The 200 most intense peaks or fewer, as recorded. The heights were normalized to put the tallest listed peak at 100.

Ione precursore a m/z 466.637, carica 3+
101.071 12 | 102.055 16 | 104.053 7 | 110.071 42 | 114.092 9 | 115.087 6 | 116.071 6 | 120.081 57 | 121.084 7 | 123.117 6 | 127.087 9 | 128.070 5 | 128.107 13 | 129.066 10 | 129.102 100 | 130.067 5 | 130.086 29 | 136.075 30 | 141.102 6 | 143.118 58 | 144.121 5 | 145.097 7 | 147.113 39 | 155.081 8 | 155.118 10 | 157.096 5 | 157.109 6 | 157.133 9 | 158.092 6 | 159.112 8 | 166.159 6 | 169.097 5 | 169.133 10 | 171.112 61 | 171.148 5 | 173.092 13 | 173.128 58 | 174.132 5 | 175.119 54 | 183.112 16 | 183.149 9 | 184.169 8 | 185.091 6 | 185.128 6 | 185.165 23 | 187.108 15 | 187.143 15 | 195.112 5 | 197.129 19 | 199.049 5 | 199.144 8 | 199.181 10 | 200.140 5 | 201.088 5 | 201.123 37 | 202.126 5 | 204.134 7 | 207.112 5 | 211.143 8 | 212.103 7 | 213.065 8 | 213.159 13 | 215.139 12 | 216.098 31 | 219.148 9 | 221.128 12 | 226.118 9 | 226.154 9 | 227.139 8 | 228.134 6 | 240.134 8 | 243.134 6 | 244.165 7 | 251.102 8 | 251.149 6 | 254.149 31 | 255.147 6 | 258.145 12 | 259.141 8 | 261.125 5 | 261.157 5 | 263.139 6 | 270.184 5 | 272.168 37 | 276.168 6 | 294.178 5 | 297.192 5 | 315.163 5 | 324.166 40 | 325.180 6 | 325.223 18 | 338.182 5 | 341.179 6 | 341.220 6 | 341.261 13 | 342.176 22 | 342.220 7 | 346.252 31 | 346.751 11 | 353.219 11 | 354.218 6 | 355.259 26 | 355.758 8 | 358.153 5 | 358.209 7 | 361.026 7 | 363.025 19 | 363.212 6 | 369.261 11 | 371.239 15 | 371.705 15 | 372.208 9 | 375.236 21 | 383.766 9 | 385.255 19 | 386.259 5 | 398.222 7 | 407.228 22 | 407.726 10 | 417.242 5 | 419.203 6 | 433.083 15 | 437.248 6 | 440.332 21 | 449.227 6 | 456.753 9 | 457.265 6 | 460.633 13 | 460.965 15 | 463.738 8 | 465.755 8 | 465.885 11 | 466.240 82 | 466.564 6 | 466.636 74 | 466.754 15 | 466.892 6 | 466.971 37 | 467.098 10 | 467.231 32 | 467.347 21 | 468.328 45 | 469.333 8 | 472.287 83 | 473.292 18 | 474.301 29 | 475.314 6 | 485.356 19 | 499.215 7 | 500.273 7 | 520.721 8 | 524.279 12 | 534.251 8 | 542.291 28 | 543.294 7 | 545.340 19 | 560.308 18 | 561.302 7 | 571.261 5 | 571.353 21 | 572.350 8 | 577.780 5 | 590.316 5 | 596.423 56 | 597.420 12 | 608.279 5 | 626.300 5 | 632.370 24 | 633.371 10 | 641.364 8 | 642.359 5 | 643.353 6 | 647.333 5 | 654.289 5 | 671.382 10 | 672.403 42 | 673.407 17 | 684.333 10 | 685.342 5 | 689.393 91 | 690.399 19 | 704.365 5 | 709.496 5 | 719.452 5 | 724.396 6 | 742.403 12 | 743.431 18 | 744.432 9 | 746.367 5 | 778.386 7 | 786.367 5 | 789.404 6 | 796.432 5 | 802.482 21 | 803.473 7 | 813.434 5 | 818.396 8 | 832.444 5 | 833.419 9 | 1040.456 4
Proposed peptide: RIVVKLGSAVVTR
Estimated confidence: 99%
Share of listed intensity explained: 27%
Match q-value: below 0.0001
Organism: Mus musculus
Fragment matches: y1 +R at 175.119; y2 +T at 276.168; y3 +V at 375.236; y4 +V at 474.301; y5 +A at 545.340; y6 +S at 632.370; y7 +G at 689.393; y8 +L at 802.482; b3 +RIV at 369.261; b4 +V at 468.328; b5 +K at 596.423; b6^2+ +L at 355.259; b7^2+ +G at 383.766; y1-H2O at 157.109; y1-NH3 at 158.092; y2-NH3 at 259.141; y3-NH3 at 358.209; y7-H2O at 671.382; b2-NH3^2+ at 127.087; b4-NH3^2+ at 226.154; b6-H2O^2+ at 346.252; a3 at 341.261; a4 at 440.332; p-H2O^3+ at 460.633; p-NH3^3+ at 460.965; p^3+ at 466.636; internal GSA at 216.098; internal LGS-H2O at 240.134; internal LGS at 258.145; internal GSAV at 315.163; b6-H2O^2+ isotope at 346.751; b6^2+ isotope at 355.758; p^3+ isotope at 466.971; b4 isotope at 469.333; y6 isotope at 633.371; y7 isotope at 690.399

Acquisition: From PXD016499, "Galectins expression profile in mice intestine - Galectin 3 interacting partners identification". Sample source (organism): Mus musculus. Recorded for this sample: strain: C57BL/6; material: jejunum enterocytes. For digestion, trypsin was used. Fragmentation used: HCD.